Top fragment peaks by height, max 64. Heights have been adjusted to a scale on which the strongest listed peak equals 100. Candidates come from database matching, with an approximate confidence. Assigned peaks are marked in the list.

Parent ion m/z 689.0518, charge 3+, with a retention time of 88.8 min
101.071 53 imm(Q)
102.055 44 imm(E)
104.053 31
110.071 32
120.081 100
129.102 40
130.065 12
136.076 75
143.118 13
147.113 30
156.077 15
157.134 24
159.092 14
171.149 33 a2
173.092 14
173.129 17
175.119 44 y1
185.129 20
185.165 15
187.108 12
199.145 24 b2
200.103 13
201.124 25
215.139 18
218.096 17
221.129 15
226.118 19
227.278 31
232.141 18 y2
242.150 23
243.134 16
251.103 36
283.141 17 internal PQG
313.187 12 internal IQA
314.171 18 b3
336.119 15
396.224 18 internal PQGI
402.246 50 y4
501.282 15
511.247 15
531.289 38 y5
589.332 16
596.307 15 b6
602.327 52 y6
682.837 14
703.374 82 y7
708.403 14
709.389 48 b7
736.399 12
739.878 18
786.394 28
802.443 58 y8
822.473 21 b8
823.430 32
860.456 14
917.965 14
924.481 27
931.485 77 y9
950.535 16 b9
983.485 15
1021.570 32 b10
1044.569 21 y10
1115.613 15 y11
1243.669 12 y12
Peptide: VVDPQGIIQAIEVTAEGIGR [firm]
Mods: none | Precursor mass error: +5.8 ppm | Share of listed intensity explained: 47% | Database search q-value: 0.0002

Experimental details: Cleavage enzyme: trypsin. Method used for fragmentation: HCD.